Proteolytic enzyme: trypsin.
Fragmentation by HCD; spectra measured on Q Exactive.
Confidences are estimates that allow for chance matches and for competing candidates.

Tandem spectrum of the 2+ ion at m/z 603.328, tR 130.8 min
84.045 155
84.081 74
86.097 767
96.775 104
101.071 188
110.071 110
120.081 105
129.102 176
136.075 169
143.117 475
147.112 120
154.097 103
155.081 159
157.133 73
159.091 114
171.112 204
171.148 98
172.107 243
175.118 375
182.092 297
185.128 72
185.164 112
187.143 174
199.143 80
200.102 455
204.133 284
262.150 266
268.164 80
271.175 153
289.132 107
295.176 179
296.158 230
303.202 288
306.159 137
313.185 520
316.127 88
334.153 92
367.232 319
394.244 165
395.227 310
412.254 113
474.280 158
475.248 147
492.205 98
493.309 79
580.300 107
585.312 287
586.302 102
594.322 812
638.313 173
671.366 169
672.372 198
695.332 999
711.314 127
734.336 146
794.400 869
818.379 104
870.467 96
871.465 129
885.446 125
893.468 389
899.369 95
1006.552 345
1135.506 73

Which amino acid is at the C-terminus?
Lysine, written K.

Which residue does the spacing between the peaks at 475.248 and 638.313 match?
It works out to 163.065, which fits tyrosine (Y) (residue mass 163.063).

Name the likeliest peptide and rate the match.
QALVVGYGDVGK [99%]

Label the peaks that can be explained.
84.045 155 imm. Q-17
84.081 74 imm. K-17
86.097 767 imm. L/I
96.775 104 unknown
101.071 188 a1
110.071 110 unknown
120.081 105 unknown
129.102 176 y1-18
136.075 169 imm. Y
143.117 475 unknown
147.112 120 y1
154.097 103 unknown
155.081 159 unknown
157.133 73 int. AL-28
159.091 114 unknown
171.112 204 unknown
171.148 98 int. VV-28
172.107 243 a2
175.118 375 unknown
182.092 297 b2-18
185.128 72 int. AL
185.164 112 unknown
187.143 174 unknown
199.143 80 int. VV
200.102 455 b2
204.133 284 y2
262.150 266 unknown
268.164 80 unknown
271.175 153 unknown
289.132 107 unknown
295.176 179 b3-18
296.158 230 b3-17
303.202 288 y3
306.159 137 unknown
313.185 520 b3
316.127 88 unknown
334.153 92 unknown
367.232 319 unknown
394.244 165 b4-18
395.227 310 b4-17
412.254 113 b4
474.280 158 unknown
475.248 147 y5
492.205 98 unknown
493.309 79 b5-18
580.300 107 unknown
585.312 287 unknown
586.302 102 unknown
594.322 812 precursor-18(2+)
638.313 173 y6
671.366 169 unknown
672.372 198 unknown
695.332 999 y7
711.314 127 unknown
734.336 146 unknown
794.400 869 y8
818.379 104 unknown
870.467 96 unknown
871.465 129 unknown
885.446 125 b9-18
893.468 389 y9
899.369 95 unknown
1006.552 345 y10
1135.506 73 unknown

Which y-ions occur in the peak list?
y1, y2, y3, y5, y6, y7, y8, y9 and y10.

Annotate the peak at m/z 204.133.
The peak at m/z 204.133 belongs to y2, i.e. the last 2 residues (GK), charge 1+.

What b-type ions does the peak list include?
b2, b3 and b4.

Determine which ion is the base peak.
m/z 695.332 corresponds to y7, i.e. the last 7 residues (GYGDVGK), charge 1+.